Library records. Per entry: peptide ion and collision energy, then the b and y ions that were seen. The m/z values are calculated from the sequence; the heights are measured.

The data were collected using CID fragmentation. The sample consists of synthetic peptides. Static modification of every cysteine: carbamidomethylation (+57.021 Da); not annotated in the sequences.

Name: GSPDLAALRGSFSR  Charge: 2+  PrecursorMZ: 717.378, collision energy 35
- 447.251 -- 0.02 (y8 2+)
- 470.225 -- 0.01 (b5)
- 482.770 -- 0.03 (y9 2+)
- 496.251 -- 0.02 (y4)
- 539.312 -- 1.00 (y10 2+)
- 541.262 -- 0.02 (b6)
- 553.273 -- 0.12 (y5)
- 586.807 -- 0.02 (b12 2+)
- 612.299 -- 0.01 (b7)
- 645.352 -- 0.07 (y12 2+)
- 688.868 -- 0.03 (y13 2+)
- 709.374 -- 0.26 (y6)
- 881.484 -- 0.05 (b9)
- 1025.537 -- 0.01 (b11)
- 1172.606 -- 0.02 (b12)
- 1259.638 -- 0.04 (b13)

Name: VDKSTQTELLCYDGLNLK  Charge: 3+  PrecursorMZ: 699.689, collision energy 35
- 215.103 -- 0.04 (b2)
- 244.166 -- 0.04 (y4 2+)
- 260.197 -- 0.06 (y2)
- 330.172 -- 0.02 (b6 2+)
- 343.198 -- 0.10 (b3)
- 374.240 -- 0.09 (y3)
- 380.695 -- 0.02 (b7 2+)
- 411.721 -- 0.12 (y7 2+)
- 430.230 -- 0.02 (b4)
- 445.217 -- 0.06 (b8 2+)
- 487.324 -- 0.12 (y4)
- 491.737 -- 0.27 (y8 2+)
- 501.759 -- 0.20 (b9 2+)
- 531.277 -- 0.04 (b5)
- 544.345 -- 0.16 (y5)
- 548.279 -- 0.27 (y9 2+)
- 558.301 -- 0.32 (b10 2+)
- 604.821 -- 0.20 (y10 2+)
- 638.316 -- 0.34 (b11 2+)
- 659.336 -- 0.71 (b6)
- 669.342 -- 0.15 (y11 2+)
- 719.848 -- 0.11 (b12 2+)
- 760.384 -- 0.04 (b7)
- 777.361 -- 0.04 (b13 2+)
- 783.895 -- 0.05 (y13 2+)
- 805.872 -- 0.11 (b14 2+)
- 822.436 -- 0.88 (y7)
- 834.419 -- 0.04 (y14 2+)
- 862.414 -- 0.09 (b15 2+)
- 877.935 -- 0.06 (y15 2+)
- 889.426 -- 0.20 (b8)
- 919.435 -- 0.10 (b16 2+)
- 941.983 -- 0.04 (y16 2+)
- 975.977 -- 0.10 (b17 2+)
- 982.466 -- 1.00 (y8)
- 999.496 -- 0.04 (y17 2+)
- 1002.510 -- 0.25 (b9)
- 1095.550 -- 0.20 (y9)
- 1115.594 -- 0.15 (b10)
- 1208.634 -- 0.05 (y10)
- 1275.625 -- 0.02 (b11)

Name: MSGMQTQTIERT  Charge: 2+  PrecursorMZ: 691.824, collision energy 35
- 219.080 -- 0.03 (b2)
- 276.101 -- 0.24 (b3)
- 405.209 -- 0.37 (y3)
- 407.142 -- 0.06 (b4)
- 488.757 -- 0.04 (y8 2+)
- 518.293 -- 0.26 (y4)
- 535.200 -- 0.15 (b5)
- 554.277 -- 0.07 (y9 2+)
- 582.788 -- 0.22 (y10 2+)
- 619.341 -- 0.47 (y5)
- 626.304 -- 0.10 (y11 2+)
- 632.295 -- 1.00 (b11 2+)
- 636.248 -- 0.09 (b6)
- 747.400 -- 0.34 (y6)
- 764.307 -- 0.12 (b7)
- 848.447 -- 0.60 (y7)
- 865.354 -- 0.05 (b8)
- 976.506 -- 0.41 (y8)
- 978.438 -- 0.15 (b9)
- 1107.546 -- 0.17 (y9)
- 1164.568 -- 0.16 (y10)
- 1251.600 -- 0.04 (y11)

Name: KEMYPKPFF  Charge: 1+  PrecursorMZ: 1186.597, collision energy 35
- 389.185 -- 0.06 (b3)
- 410.207 -- 0.32 (y3)
- 538.302 -- 0.09 (y4)
- 552.249 -- 0.41 (b4)
- 635.355 -- 0.87 (y5)
- 649.301 -- 0.07 (b5)
- 777.396 -- 1.00 (b6)
- 798.419 -- 0.18 (y6)
- 874.449 -- 0.05 (b7)
- 929.459 -- 0.38 (y7)
- 1021.518 -- 0.62 (b8)
- 1058.502 -- 0.19 (y8)

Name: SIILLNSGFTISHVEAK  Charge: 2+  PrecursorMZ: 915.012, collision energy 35
- 314.207 -- 0.21 (b3)
- 347.193 -- 0.09 (y3)
- 427.292 -- 0.23 (b4)
- 442.745 -- 0.01 (y8 2+)
- 446.261 -- 0.09 (y4)
- 540.376 -- 0.13 (b5)
- 583.320 -- 0.17 (y5)
- 588.306 -- 0.04 (y11 2+)
- 645.328 -- 0.08 (y12 2+)
- 654.419 -- 0.05 (b6)
- 670.352 -- 0.69 (y6)
- 692.385 -- 0.03 (b13 2+)
- 701.870 -- 0.25 (y13 2+)
- 741.451 -- 0.12 (b7)
- 741.919 -- 0.06 (b14 2+)
- 758.412 -- 0.48 (y14 2+)
- 783.436 -- 0.25 (y7)
- 798.472 -- 0.06 (b8)
- 806.441 -- 0.11 (b15 2+)
- 814.954 -- 0.57 (y15 2+)
- 841.959 -- 0.05 (b16 2+)
- 871.496 -- 0.11 (y16 2+)
- 884.484 -- 0.53 (y8)
- 945.540 -- 0.04 (b9)
- 1031.552 -- 0.24 (y9)
- 1046.588 -- 0.06 (b10)
- 1088.573 -- 0.56 (y10)
- 1159.672 -- 0.05 (b11)
- 1175.605 -- 0.63 (y11)
- 1246.704 -- 0.02 (b12)
- 1289.648 -- 1.00 (y12)
- 1383.763 -- 0.08 (b13)
- 1402.733 -- 0.37 (y13)
- 1482.832 -- 0.23 (b14)
- 1515.817 -- 0.10 (y14)
- 1611.874 -- 0.23 (b15)
- 1628.901 -- 0.01 (y15)
- 1682.911 -- 0.10 (b16)

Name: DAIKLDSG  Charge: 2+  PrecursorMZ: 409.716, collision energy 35
- 163.071 -- 0.06 (y2)
- 187.071 -- 0.47 (b2)
- 214.629 -- 0.02 (b4 2+)
- 260.142 -- 0.01 (y5 2+)
- 271.171 -- 0.01 (b5 2+)
- 278.098 -- 0.02 (y3)
- 300.155 -- 0.32 (b3)
- 316.684 -- 0.07 (y6 2+)
- 328.684 -- 0.05 (b6 2+)
- 352.203 -- 0.05 (y7 2+)
- 372.200 -- 0.11 (b7 2+)
- 391.182 -- 0.13 (y4)
- 428.250 -- 0.03 (b4)
- 519.277 -- 0.82 (y5)
- 541.334 -- 0.04 (b5)
- 632.361 -- 1.00 (y6)
- 656.361 -- 0.12 (b6)
- 743.393 -- 0.05 (b7)

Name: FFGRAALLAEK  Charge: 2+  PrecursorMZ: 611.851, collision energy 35
- 276.155 -- 0.21 (y2)
- 295.144 -- 0.05 (b2)
- 347.193 -- 0.22 (y3)
- 352.166 -- 0.02 (b3)
- 382.216 -- 0.02 (b7 2+)
- 438.758 -- 0.05 (b8 2+)
- 460.277 -- 0.23 (y4)
- 464.782 -- 0.14 (y9 2+)
- 474.277 -- 0.05 (b9 2+)
- 508.267 -- 0.09 (b4)
- 538.798 -- 0.18 (b10 2+)
- 573.361 -- 0.24 (y5)
- 579.304 -- 0.34 (b5)
- 644.398 -- 0.02 (y6)
- 650.341 -- 0.14 (b6)
- 715.435 -- 0.09 (y7)
- 763.425 -- 0.43 (b7)
- 876.509 -- 0.67 (b8)
- 928.557 -- 0.11 (y9)
- 947.546 -- 0.95 (b9)
- 1075.626 -- 0.02 (y10)
- 1076.589 -- 1.00 (b10)

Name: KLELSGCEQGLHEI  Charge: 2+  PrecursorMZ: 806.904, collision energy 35
- 242.186 -- 0.01 (b2)
- 371.229 -- 0.04 (b3)
- 398.203 -- 0.15 (y3)
- 484.313 -- 0.07 (b4)
- 511.287 -- 0.02 (y4)
- 565.251 -- 0.01 (y10 2+)
- 568.309 -- 0.09 (y5)
- 571.345 -- 0.06 (b5)
- 621.793 -- 0.02 (y11 2+)
- 628.366 -- 0.03 (b6)
- 676.835 -- 0.68 (b12 2+)
- 686.314 -- 0.02 (y12 2+)
- 696.367 -- 0.05 (y6)
- 741.356 -- 1.00 (b13 2+)
- 742.856 -- 0.13 (y13 2+)
- 788.397 -- 0.12 (b7)
- 825.410 -- 0.04 (y7)
- 917.440 -- 0.11 (b8)
- 985.441 -- 0.05 (y8)
- 1042.462 -- 0.21 (y9)
- 1045.498 -- 0.12 (b9)
- 1102.520 -- 0.05 (b10)
- 1129.494 -- 0.32 (y10)
- 1215.604 -- 0.43 (b11)
- 1242.578 -- 0.16 (y11)
- 1352.663 -- 0.03 (b12)
- 1371.621 -- 0.12 (y12)
- 1484.705 -- 0.06 (y13)